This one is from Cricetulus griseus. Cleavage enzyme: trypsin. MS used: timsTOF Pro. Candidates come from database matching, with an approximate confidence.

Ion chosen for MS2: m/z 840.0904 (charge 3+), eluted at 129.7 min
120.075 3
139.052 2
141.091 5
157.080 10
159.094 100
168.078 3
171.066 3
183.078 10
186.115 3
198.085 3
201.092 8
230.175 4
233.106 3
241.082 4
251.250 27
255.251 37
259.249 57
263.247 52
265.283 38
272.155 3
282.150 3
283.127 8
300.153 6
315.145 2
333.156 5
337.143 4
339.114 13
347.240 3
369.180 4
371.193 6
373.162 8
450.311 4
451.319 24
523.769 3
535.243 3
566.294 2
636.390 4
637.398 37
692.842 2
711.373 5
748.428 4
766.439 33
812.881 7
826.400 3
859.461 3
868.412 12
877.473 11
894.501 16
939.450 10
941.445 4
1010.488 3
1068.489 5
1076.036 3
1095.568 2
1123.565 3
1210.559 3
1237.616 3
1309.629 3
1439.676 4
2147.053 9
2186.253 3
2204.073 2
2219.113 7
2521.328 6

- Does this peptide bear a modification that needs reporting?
  Yes; acetylation on the N-terminus and a TMTpro tag on K19.

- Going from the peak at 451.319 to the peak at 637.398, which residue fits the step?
  Gap of 186.079 observed, consistent with residue mass 186.079 for tryptophan (W).

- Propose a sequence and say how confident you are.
  [+42.0106]-ASVAPSRDPSLDAEWQEWK[+304.2071] - 0.99

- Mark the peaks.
  m/z 159.094: immonium W
m/z 183.078: b2-H2O
m/z 282.150: b3-H2O
m/z 300.153: b3
m/z 315.145: internal-WQ
m/z 371.193: b4
m/z 451.319: y1
m/z 637.398: y2
m/z 711.373: b7
m/z 748.428: y3-H2O
m/z 766.439: y3
m/z 812.881: b15²⁺
m/z 826.400: b8
m/z 868.412: b16-NH3²⁺
m/z 877.473: y4-NH3
m/z 894.501: y4
m/z 941.445: b17²⁺
m/z 1010.488: b10
m/z 1123.565: b11
m/z 1309.629: b13
m/z 2219.113: y16

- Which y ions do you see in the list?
  y1, y2, y3, y4 and y16.

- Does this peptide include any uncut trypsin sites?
  1, after R7.